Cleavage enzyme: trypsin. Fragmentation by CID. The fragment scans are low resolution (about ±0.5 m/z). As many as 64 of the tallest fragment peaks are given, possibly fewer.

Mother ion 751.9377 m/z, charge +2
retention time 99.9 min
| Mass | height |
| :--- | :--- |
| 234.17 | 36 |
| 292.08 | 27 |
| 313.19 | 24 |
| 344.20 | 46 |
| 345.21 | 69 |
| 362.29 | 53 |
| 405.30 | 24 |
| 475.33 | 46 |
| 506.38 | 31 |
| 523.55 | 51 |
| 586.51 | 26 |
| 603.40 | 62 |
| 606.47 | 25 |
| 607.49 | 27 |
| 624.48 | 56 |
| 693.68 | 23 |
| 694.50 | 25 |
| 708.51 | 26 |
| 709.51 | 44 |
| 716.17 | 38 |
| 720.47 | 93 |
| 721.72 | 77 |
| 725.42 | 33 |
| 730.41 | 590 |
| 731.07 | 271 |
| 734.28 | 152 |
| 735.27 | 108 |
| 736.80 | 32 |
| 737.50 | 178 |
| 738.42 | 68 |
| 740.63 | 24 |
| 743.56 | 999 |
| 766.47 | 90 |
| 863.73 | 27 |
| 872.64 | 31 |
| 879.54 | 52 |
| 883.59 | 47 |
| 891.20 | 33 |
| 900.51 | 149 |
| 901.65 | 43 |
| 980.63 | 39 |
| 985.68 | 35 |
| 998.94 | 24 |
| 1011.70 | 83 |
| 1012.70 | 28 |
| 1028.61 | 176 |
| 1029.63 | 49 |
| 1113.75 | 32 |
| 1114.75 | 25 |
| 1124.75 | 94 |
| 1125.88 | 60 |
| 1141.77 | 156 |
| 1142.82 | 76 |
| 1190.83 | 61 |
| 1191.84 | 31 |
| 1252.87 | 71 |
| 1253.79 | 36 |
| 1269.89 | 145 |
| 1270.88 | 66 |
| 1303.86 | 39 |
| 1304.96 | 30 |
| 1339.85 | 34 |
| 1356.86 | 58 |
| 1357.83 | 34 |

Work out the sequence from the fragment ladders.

The precursor has m/z 751.9377 and charge 2+, which gives a neutral mass of 1501.861 Da.

y series (read from the C-terminus; start 19.018, water plus a proton):
y2 234.17: +215.15 = a gap, perhaps K/Q + S, or N + T
y3 362.29: +128.12 = K/Q
y4 475.33: +113.04 = L/I
y5 603.40: +128.07 = K/Q
y6 766.47: +163.07 = Y
y7 879.54: +113.07 = L/I
y8 980.63: +101.09 = T
y10 1190.83: +210.20 = a gap, perhaps L/I + P
y11 1303.86: +113.03 = L/I
The gap from the last y ion to the whole peptide (MH+) is 199.01, which corresponds to a gap, perhaps A + K/Q

b fragments, read from the N-terminus, starting with one proton (1.007):
b2 313.19: +312.18 = possibly R + R
b4 523.55: +210.36 = a gap, perhaps L/I + P
b5 624.48: +100.93 = T
b6 737.50: +113.02 = L/I
b7 900.51: +163.01 = Y
b8 1028.61: +128.10 = K/Q
b9 1141.77: +113.16 = L/I
b10 1269.89: +128.12 = K/Q
b11 1356.86: +86.97 = S
What is left from the last b ion to MH+ less water: 128.00 = K/Q

Together the steps give <199.01>L<210.36>TLY(K/Q)L(K/Q)S(K/Q), with each open stretch written as its mass. Leu and Ile weigh the same, so both are written L.

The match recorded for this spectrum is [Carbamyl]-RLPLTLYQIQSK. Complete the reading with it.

The gap of 199.01 is [Carbamyl]-R, calculated 199.107.
The gap of 210.36 is PL, calculated 210.137.
Its calculated mass is 1501.862 Da, and the precursor gives 1501.861.

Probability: 0.85
Annotated peaks: y2 (234.17); b2 (313.19); y3-H2O (344.20); y3-NH3 (345.21); y3 (362.29); y4 (475.33); b4-NH3 (506.38); b4 (523.55); y5 (603.40); b5-H2O (606.47); b5-NH3 (607.49); b5 (624.48); a6 (709.51); b6-NH3 (720.47); b6 (737.50); b6 M+1 (738.42); y6 (766.47); a7 (872.64); y7 (879.54); b7-NH3 (883.59); b7 (900.51); b7 M+1 (901.65); y8 (980.63); b8-NH3 (1011.70); b8-NH3 M+1 (1012.70); b8 (1028.61); b8 M+1 (1029.63); a9 (1113.75); b9-NH3 (1124.75); b9-NH3 M+1 (1125.88); b9 (1141.77); b9 M+1 (1142.82); y10 (1190.83); y10 M+1 (1191.84); b10-NH3 (1252.87); b10-NH3 M+1 (1253.79); b10 (1269.89); b10 M+1 (1270.88); y11 (1303.86); y11 M+1 (1304.96); b11-NH3 (1339.85); b11 (1356.86); b11 M+1 (1357.83)